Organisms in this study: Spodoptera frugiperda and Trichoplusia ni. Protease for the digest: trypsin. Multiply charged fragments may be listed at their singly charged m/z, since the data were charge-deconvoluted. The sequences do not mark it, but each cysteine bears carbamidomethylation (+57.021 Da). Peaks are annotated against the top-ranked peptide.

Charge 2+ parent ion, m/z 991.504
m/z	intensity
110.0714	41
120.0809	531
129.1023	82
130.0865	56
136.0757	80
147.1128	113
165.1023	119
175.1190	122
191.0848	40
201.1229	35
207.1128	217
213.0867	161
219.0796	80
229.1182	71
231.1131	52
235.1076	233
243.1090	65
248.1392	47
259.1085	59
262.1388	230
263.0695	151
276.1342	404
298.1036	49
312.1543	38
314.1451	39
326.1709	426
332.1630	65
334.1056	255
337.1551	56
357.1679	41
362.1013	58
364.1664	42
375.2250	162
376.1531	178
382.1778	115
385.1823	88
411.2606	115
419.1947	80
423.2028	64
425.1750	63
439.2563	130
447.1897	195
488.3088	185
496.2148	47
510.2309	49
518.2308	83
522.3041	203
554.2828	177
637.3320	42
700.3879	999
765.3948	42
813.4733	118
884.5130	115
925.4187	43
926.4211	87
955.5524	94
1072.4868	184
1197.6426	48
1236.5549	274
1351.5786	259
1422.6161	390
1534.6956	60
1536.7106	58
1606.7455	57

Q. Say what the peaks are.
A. imm. F (120.08), y1-18 (129.10), y1-17 (130.09), y1 (147.11), a2 (207.11), b2 (235.11), y2 (262.14), NQA internal (314.15), IPD internal (326.17), b3-18 (364.17), y3 (375.23), b3 (382.18), NQAA internal (385.18), FFQ internal (423.20), IPDL internal (439.26), y4 (488.31), b4 (510.23), PDLID internal (554.28), y6 (700.39), y7 (813.47), y8 (884.51), y9 (955.55), y11 (1197.64)

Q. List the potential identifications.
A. SFFQFQNQAAIPDLIDK (almost certain, 99%)

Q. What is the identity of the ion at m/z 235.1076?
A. m/z 235.1076, ion b2, the first 2 residues (SF), charge 1+.